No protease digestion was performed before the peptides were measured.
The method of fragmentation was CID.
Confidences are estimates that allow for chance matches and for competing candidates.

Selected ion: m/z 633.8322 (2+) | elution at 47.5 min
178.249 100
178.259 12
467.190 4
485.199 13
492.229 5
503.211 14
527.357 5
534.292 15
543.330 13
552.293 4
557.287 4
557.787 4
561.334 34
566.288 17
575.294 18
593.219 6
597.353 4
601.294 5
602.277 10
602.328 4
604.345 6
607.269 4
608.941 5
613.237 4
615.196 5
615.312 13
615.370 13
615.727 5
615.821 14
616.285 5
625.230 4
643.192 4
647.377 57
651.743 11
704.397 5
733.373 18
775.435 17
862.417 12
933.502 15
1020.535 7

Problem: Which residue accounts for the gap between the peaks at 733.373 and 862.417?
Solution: The spacing comes out at 129.044. That corresponds to glutamate (E), residue mass 129.043.

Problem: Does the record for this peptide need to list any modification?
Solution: No.

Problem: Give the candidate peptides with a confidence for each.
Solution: KLYEIGAGTSEV
P(correct): 0.99
Other contenders: nothing close

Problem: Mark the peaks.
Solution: 492.23 (y5), 534.29 (b4), 566.29 (b11-H2O^2), 575.29 (b11^2), 602.28 (y7-H2O), 647.38 (b5), 704.40 (b6), 733.37 (y8), 775.44 (b7), 862.42 (y9), 933.50 (b9), 1020.54 (b10)